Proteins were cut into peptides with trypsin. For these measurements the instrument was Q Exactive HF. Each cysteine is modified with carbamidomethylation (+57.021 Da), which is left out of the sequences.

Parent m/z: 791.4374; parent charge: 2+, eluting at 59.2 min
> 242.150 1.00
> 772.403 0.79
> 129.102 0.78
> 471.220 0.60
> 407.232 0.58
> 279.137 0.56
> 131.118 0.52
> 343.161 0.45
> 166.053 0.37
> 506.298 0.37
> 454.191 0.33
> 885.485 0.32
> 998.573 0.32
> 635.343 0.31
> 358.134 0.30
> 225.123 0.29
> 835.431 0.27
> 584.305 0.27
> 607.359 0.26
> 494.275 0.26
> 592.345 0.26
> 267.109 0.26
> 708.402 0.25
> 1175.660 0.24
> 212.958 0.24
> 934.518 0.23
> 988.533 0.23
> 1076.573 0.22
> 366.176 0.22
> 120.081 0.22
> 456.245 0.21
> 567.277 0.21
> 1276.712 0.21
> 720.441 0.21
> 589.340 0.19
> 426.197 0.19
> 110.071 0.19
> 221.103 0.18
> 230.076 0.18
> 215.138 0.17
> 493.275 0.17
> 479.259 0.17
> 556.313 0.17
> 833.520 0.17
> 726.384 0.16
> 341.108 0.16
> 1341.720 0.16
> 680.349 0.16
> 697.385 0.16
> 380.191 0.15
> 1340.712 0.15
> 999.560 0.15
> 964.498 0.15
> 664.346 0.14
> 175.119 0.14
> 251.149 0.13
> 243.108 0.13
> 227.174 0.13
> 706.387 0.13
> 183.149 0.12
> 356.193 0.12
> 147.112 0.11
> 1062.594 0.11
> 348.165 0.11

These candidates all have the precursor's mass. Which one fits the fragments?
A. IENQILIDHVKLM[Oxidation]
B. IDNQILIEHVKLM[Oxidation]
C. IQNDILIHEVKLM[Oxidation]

Best fit: C

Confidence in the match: 99%
Annotation: 110.071 = imm. H, 166.053 = y1, 215.138 = y2-CH4SO, 225.123 = b2-NH3, 227.174 = int IL, 230.076 = int ND, 242.150 = b2, 243.108 = int QN, 251.149 = int IH, 267.109 = int HE, 279.137 = y2, 343.161 = int NDI, 348.165 = int HEV-H2O, 356.193 = b3, 358.134 = int QND, 366.176 = int HEV, 380.191 = int IHE, 407.232 = y3, 454.191 = b4-NH3, 456.245 = int NDIL, 471.220 = b4, 479.259 = int IHEV, 493.275 = int LIHE, 494.275 = int HEVK, 506.298 = y4, 556.313 = a5, 567.277 = b5-NH3, 584.305 = b5, 635.343 = y5, 697.385 = b6, 708.402 = y6-CH4SO, 726.384 = y12-NH3++, 772.403 = y6, 885.485 = y7, 998.573 = y8, 1076.573 = b9, 1340.712 = y11, 1341.720 = y11 isotope